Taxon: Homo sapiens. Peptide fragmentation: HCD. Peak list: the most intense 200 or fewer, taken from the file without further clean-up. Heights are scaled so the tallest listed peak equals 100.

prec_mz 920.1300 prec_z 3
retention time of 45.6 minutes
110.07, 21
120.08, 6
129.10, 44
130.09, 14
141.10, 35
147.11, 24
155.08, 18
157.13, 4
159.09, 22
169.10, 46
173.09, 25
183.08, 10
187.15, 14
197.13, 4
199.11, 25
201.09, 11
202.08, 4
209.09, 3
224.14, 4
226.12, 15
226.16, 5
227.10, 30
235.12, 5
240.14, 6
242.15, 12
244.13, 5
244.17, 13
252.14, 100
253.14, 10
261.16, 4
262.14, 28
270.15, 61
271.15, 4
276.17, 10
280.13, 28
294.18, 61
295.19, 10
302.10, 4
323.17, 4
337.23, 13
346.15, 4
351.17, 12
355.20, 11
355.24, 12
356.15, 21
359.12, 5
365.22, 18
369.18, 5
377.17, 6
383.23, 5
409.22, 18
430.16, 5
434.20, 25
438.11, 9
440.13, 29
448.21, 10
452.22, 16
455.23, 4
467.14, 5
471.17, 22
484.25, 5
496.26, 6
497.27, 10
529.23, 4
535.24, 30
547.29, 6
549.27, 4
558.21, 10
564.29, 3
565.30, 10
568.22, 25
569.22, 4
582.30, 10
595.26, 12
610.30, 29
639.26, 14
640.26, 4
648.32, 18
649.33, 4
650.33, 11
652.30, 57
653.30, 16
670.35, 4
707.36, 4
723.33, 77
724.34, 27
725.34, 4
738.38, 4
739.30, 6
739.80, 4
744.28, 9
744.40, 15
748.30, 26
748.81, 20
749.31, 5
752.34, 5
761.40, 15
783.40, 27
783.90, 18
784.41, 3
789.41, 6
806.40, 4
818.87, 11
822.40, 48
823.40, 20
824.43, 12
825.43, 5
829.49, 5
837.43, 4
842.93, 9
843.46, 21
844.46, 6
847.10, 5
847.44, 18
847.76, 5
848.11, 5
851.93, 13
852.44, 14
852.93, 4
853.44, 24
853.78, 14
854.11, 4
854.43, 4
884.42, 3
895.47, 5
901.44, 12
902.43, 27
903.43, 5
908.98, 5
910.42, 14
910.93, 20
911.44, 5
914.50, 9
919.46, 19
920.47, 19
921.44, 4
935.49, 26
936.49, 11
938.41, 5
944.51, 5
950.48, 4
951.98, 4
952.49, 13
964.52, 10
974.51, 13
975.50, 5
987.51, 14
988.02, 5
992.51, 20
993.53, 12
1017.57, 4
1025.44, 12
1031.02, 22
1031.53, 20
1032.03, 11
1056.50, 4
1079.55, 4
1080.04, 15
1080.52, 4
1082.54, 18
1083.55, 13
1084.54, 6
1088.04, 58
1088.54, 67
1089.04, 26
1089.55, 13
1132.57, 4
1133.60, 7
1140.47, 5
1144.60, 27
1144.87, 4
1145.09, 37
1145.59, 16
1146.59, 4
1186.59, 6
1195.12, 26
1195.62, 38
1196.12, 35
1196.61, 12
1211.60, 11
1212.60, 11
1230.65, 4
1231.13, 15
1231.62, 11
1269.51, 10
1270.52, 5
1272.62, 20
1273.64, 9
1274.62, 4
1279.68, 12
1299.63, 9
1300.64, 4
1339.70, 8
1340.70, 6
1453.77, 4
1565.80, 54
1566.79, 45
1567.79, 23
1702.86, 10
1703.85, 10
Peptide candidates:
1) EAPATINSASLHPEKEFLVAGGEDFK selected as M+1 [highly likely, 85%]
Modified residues: none; Formula: C123H189N31O41; Calculated mass: 2756.3657 Da; Bonds covered: 21 of 25; From protein: Serine-threonine kinase receptor-associated protein (STRAP, Q9Y3F4); Residues whose order the peaks leave open: E1-A2, S10-L11, P13-E14, G22-E23
Peaks accounted for: y7 at 723.33 | y20^2 M+1 at 1088.54 | a3 at 270.15 | y2 at 294.18 | y20^2 at 1088.04 | y6 at 652.30 | y14 at 1565.80 | y8 at 822.40 | internal-AP at 169.10 | y14 M+1 at 1566.79 | y1-18 at 129.10 | y22^2 M+1 at 1195.62 | internal-AP-28 at 141.10 | y22^2 M+2 at 1196.12 | internal-PE at 227.10 | b3-18 at 280.13 | y21^2 at 1144.60 | y14^2 at 783.40 | y9 at 935.49 | y20^2 M+2 at 1089.04 | y22^2 at 1195.12 | internal-PE-28 at 199.11 | a2 at 173.09 | y1 at 147.11 | y14 M+2 at 1567.79 | y19^2 at 1031.02 | imm(H) at 110.07 | y19^2 M+1 at 1031.53 | y8 M+1 at 823.40 | b13-17 at 1272.62 | y10 at 1082.54 | y14^2 M+1 at 783.90 | y3 at 409.22 | y6 M+1 at 653.30 | b5-18 at 452.22 | internal-PEKEFL at 744.40 | y1-17 at 130.09 | y15^2 M+1 at 852.44 | y18^2 at 987.51 | y10 M+1 at 1083.55 | y15^2 at 851.93 | y17^2 M+1 at 952.49 | y22^2 M+3 at 1196.61 | y5 at 595.26 | b4-18 at 351.17 | y11 M+1 at 1212.60 | y19^2 M+2 at 1032.03 | b2 at 201.09 | internal-PEK at 355.20 | y9 M+1 at 936.49 | y11 at 1211.60 | b6-18 at 565.30 | y2 M+1 at 295.19 | y15 at 1702.86 | y2-18 at 276.17 | y15 M+1 at 1703.85 | b2-18 at 183.08 | y15-18^2 at 842.93 | y12 at 1339.70 | imm(F) at 120.08 | y12 M+1 at 1340.70 | internal-APA at 240.14 | y22-17^2 at 1186.59 | b4 at 369.18 | internal-HP at 235.12 | internal-GGED at 359.12 | internal-PATI at 383.23 | y23^2 at 1230.65 | internal-GED at 302.10 | y15^2 M+2 at 852.93 | y17^2 at 951.98 | b9-18 at 837.43 | a3 M+1 at 271.15 | y20-17^2 at 1079.55 | internal-NS at 202.08 | internal-FL at 261.16 | y12^2 at 670.35 | y14^2 M+2 at 784.41 | internal-PE-18 at 209.09